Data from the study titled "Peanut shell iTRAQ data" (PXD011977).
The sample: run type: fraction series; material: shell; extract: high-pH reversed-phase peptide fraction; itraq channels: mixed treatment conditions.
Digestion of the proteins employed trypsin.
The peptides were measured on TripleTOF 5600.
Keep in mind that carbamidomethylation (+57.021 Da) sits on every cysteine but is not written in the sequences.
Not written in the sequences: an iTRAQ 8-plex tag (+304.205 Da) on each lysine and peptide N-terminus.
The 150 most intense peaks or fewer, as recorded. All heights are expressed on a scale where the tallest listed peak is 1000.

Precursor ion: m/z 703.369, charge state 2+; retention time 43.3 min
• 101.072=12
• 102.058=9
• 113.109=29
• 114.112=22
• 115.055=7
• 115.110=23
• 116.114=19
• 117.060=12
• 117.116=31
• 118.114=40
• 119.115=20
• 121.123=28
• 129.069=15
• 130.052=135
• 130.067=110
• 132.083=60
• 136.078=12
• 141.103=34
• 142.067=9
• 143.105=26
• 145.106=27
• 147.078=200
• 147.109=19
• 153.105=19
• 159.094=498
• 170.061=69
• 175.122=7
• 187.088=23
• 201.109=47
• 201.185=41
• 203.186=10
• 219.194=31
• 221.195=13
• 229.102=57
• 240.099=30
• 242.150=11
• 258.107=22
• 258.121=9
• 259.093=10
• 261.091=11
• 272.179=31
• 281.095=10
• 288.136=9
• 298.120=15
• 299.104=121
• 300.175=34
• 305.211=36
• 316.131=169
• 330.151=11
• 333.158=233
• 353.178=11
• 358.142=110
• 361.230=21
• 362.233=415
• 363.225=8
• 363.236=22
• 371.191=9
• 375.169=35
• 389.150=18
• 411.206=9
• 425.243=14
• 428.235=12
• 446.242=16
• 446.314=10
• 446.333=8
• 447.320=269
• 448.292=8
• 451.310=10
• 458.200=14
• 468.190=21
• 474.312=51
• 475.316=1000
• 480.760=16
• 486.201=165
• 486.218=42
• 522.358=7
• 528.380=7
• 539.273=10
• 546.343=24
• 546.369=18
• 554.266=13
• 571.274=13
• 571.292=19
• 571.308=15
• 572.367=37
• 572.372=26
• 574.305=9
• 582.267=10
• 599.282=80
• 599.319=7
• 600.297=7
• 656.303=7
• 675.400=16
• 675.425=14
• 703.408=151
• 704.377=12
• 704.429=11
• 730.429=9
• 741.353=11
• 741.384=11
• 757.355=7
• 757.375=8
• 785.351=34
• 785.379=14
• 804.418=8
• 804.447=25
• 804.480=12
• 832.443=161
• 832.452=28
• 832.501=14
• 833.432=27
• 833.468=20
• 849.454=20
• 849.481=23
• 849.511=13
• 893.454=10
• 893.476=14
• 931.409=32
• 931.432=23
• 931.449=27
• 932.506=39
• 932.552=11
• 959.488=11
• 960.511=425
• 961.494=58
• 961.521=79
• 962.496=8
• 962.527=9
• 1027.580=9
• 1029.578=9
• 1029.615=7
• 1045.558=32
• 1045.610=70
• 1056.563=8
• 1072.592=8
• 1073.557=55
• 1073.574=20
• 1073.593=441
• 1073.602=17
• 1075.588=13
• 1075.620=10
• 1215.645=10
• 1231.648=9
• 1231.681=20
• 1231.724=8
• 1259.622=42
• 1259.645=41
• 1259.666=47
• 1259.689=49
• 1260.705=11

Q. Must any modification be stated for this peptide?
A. No, nothing to report.

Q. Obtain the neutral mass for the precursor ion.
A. 1404.723 Da, calculated as (m/z − 1.00728) × 2.

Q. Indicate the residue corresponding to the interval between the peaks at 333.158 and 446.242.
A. The gap is 113.084, which matches leucine or isoleucine (L/I), residue mass 113.084.

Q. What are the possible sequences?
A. GIPMEQLWQ, 0.99

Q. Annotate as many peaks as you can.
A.
147.078 → y1
333.158 → y2
446.242 → y3
931.432 → y7
362.233 → b1
475.316 → b2
572.372 → b3
832.452 → b5
960.511 → b6
1073.593 → b7
1259.666 → b8
130.052 → y1-NH3
316.131 → y2-NH3
1056.563 → b7-NH3
447.320 → a2
1231.681 → a8
229.102 → int PM
240.099 → int EQ-H2O
242.150 → int QL
258.107 → int EQ
261.091 → int ME
353.178 → int EQL-H2O
358.142 → int PME
371.191 → int EQL
389.150 → int MEQ
486.201 → int PMEQ
599.282 → int PMEQL
101.072 → imm Q
159.094 → imm W
305.211 → cleaved tag
113.109 → reporter ion
114.112 → reporter ion
115.110 → reporter ion
116.114 → reporter ion
117.116 → reporter ion
118.114 → reporter ion
119.115 → reporter ion
363.236 → b1 isotope
961.521 → b6 isotope
962.527 → b6 2nd isotope

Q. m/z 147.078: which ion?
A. Peak m/z 147.078 -> y1: the last residue (Q), charge 1+.

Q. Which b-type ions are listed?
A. b1, b2, b3, b5, b6, b7 and b8.

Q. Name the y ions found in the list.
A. y1, y2, y3 and y7.